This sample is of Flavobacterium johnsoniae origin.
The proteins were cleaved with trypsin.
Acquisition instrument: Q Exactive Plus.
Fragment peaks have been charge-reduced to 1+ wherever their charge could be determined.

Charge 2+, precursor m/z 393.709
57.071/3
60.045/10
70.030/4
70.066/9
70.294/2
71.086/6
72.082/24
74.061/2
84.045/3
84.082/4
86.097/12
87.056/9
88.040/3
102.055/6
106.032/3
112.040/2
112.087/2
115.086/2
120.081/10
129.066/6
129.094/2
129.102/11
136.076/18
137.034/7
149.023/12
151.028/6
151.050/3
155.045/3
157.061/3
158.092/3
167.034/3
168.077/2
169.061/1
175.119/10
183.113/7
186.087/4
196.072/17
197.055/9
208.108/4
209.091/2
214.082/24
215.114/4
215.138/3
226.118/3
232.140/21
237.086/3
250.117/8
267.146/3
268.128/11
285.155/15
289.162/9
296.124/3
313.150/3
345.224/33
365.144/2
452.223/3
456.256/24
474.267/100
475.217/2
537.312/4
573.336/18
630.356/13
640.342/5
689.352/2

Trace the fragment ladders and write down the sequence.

With a charge of 2+, the precursor at m/z 393.709 amounts to 785.403 Da as a neutral molecule.

y series, read from the C-terminus, beginning at water plus a proton (19.018):
y1 175.119: +156.101 = R
y2 232.140: +57.021 = G
y3 345.224: +113.084 = L/I
y4 474.267: +129.043 = E
y5 573.336: +99.069 = V
y6 630.356: +57.020 = G
Remainder from the last y ion to MH+: 156.05 = N with the terminal +42.01

The b-ion series, read from the N-terminus, with a start of 1.007 (one proton):
b1 157.061: +156.054 = N with the terminal +42.01
b2 214.082: +57.021 = G
b3 313.150: +99.068 = V

Matched peptide: [+42.0106]-NGVELGR. Calculated mass: 785.403 Da. Note that the steps do not separate L from I.

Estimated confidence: fairly confident, 85%
Ion assignments:
| m/z | ion |
|---|---|
| 72.082 | imm. V |
| 84.045 | imm. E-H2O |
| 86.097 | imm. L/I |
| 87.056 | imm. N |
| 102.055 | imm. E |
| 112.087 | imm. R-NH3 |
| 129.066 | a1+ |
| 157.061 | b1+ |
| 158.092 | y1-NH3+ |
| 175.119 | y1+ |
| 186.087 | a2+ |
| 196.072 | b2-H2O+ |
| 197.055 | b2-NH3+ |
| 214.082 | b2+ |
| 215.114 | y2-NH3+ |
| 232.140 | y2+ |
| 285.155 | a3+ |
| 296.124 | b3-NH3+ |
| 313.150 | b3+ |
| 345.224 | y3+ |
| 456.256 | y4-H2O+ |
| 474.267 | y4+ |
| 573.336 | y5+ |
| 630.356 | y6+ |